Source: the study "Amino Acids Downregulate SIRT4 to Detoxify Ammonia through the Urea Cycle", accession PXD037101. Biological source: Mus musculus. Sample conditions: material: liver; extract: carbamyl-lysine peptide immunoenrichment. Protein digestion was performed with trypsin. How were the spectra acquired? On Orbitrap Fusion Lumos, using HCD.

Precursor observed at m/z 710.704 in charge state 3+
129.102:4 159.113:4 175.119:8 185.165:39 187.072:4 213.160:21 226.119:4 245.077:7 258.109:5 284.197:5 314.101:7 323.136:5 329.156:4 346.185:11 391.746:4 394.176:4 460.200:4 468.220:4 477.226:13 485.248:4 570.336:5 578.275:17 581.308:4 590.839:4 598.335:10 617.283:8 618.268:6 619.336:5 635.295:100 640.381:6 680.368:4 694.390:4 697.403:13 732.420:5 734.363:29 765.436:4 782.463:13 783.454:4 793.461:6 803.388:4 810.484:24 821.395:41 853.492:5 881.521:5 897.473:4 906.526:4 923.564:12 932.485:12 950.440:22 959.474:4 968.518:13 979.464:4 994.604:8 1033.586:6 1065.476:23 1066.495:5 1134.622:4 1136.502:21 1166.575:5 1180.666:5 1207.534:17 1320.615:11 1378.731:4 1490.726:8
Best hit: IVANGK(cam)GILAADESVGTMGNR
Estimated confidence: moderate
Fragment annotation:
635.295 y_6
821.395 y_8
185.165 a_2
734.363 y_7
810.484 b_8
1065.476 y_10
950.440 y_9
213.160 b_2
1136.502 y_11
578.275 y_5
1207.534 y_12
697.403 b_7
477.226 y_4
923.564 b_9
1320.615 y_13
346.185 y_3
994.604 b_10
175.119 y_1
1490.726 y_15
617.283 y_6-H2O
245.077 int(DE)
793.461 b_8-NH3
618.268 y_6-NH3
640.381 b_6
1180.666 b_12
258.109 int(AAD)
284.197 b_3
329.156 y_3-NH3
803.388 y_8-H2O
590.839 b_12 2+
959.474 y_19 2+
187.072 int(AD)
1378.731 b_14-H2O
460.200 y_4-NH3
680.368 b_7-NH3